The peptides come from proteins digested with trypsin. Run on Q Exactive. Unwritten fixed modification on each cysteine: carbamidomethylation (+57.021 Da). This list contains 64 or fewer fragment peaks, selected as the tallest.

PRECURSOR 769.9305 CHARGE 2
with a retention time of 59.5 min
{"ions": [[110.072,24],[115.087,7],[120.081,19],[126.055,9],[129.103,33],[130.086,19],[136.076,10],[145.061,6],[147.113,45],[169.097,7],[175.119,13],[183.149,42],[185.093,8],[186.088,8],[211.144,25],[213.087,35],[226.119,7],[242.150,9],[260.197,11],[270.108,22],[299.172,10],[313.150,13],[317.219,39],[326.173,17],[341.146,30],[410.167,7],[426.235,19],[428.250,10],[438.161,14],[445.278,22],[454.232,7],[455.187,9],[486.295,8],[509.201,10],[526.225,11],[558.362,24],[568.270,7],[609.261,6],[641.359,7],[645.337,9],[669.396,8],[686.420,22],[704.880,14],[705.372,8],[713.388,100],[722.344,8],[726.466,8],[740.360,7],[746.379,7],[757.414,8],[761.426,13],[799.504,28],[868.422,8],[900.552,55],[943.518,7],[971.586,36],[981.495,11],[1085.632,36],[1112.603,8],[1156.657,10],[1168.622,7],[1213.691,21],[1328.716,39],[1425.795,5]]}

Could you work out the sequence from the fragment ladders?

The uncharged mass of the precursor at m/z 769.9305 (2+) is 1537.846 Da.

y series, read from the C-terminus, starting from water plus a proton (19.018):
y1 147.113: +128.095 = K
y2 260.197: +113.084 = L/I
y3 317.219: +57.022 = G
y4 445.278: +128.059 = Q
y5 558.362: +113.084 = L/I
y6 686.420: +128.058 = Q
y7 799.504: +113.084 = L/I
y8 900.552: +101.048 = T
y9 971.586: +71.034 = A
y10 1085.632: +114.046 = N
y ion 1213.691: +128.059 = possibly Q, or A + G (order not shown)
y ion 1328.716: +115.025 = tentatively D
Subtract the last y ion from the whole peptide (MH+): 210.14 = possibly L/I + P (order not shown)

The b series goes from the N-terminus, and its starting value is a proton (1.007):
b2 211.144: +210.137 = possibly L/I + P (order not shown)
b3 326.173: +115.029 = tentatively D
b ion 454.232: +128.059 = possibly Q, or A + G (order not shown)
b ion 568.270: +114.038 = N
b ion 740.360: +172.090 = possibly A + T (order not shown)
b ion 981.495: +241.135 = possibly L/I + Q (order not shown)

Putting the steps together: (210.137 Da)(115.029 Da)(128.059 Da)NATLQLQGLK. This is not a full sequence. Read L as L or I.

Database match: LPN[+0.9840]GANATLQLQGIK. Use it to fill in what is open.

LP accounts for the 210.137 gap (calc. 210.137).
N[+0.9840] accounts for the 115.029 gap (calc. 115.027).
GA accounts for the 128.059 gap (calc. 128.059).
Its calculated mass is 1537.846 Da, and the precursor gives 1537.846.

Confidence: firm, 99%
Peak identities: 713.39 = y14++ | 900.55 = y8+ | 147.11 = y1+ | 183.15 = a2+ | 1328.72 = y13+ | 317.22 = y3+ | 1085.63 = y10+ | 971.59 = y9+ | 213.09 = PN[+0.9840] internal | 129.10 = y1-H2O+ | 341.15 = PN[+0.9840]GA internal | 799.50 = y7+ | 211.14 = b2+ | 558.36 = y5+ | 270.11 = PN[+0.9840]G internal | 686.42 = y6+ | 445.28 = y4+ | 1213.69 = y12+ | 130.09 = y1-NH3+ | 426.24 = a5+ | 326.17 = b3+ | 704.88 = y14-NH3++ | 981.50 = b10+ | 260.20 = y2+ | 526.23 = PN[+0.9840]GANA internal | 299.17 = LQG internal | 428.25 = y4-NH3+ | 455.19 = PN[+0.9840]GAN internal | 242.15 = LQ internal | 722.34 = b8-H2O+ | 186.09 = AN internal | 486.30 = y9++ | 185.09 = PN[+0.9840]-CO internal | 669.40 = y6-NH3+ | 568.27 = b6+ | 740.36 = b8+ | 454.23 = b5+